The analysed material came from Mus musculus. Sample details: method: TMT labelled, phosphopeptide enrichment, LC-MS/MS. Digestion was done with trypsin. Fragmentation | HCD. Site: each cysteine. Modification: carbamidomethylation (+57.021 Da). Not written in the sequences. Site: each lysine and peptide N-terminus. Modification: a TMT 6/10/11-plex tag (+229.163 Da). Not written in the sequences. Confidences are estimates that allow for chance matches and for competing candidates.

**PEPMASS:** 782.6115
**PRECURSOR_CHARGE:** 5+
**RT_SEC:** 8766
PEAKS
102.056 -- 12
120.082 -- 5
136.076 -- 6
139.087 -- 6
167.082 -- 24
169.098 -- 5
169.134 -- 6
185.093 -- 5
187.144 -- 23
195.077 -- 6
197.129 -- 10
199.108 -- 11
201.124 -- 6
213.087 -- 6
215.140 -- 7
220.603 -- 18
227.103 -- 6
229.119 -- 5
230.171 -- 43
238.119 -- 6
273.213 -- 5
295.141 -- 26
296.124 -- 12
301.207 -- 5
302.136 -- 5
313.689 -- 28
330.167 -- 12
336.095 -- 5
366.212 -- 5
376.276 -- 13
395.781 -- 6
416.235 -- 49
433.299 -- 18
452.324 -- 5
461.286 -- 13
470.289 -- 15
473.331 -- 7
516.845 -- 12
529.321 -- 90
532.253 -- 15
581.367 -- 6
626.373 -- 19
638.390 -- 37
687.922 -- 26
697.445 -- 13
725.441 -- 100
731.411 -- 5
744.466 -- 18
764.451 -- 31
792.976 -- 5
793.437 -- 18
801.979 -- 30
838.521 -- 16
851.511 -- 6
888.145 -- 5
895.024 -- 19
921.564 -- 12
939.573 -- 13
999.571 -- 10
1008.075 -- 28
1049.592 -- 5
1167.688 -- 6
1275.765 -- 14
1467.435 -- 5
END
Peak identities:
immonium E: 102.056
int PA: 169.098
int PV-28: 169.134
int DP-28: 185.093
int IT-28: 187.144
int PV: 197.129
int PE-28: 199.108
int DL-28: 201.124
int DP: 213.087
int IT: 215.140
int PE: 227.103
int DL: 229.119
intact tag: 230.171
a1: 273.213
b1: 301.207
int SVD: 302.136
int TID: 330.167
int PAS(ph): 336.095
y1: 376.276
y3^2: 395.781
b2: 416.235
y2: 433.299
y4^2: 452.324
y5^2: 516.845
b3: 529.321
y6^2: 581.367
b4: 626.373
y7^2: 638.390
y8^2: 687.922
a5: 697.445
b5: 725.441
y9^2: 744.466
y10-18^2: 792.976
y10^2: 801.979
b6: 838.521
y11^2: 851.511
y12^2: 895.024
b7-18: 921.564
b7: 939.573
y14-17^2: 999.571
y14^2: 1008.075
b9: 1167.688
y7: 1275.765
Top candidate: ADLPVITIDPAS(ph)PQS(ph)PESVDLVNEELKGK, secure, 98%
Molecular formula: C158[13C]12H283N36[15N]3O60P2
Matched intensity: 74%
Bond coverage: 21 of 28
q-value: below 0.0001
Protein's organism: Mus musculus
Precursor neutral mass: 3908.021 Da
Stretches of unproven order: I8-D9, P10-S15, P16-E17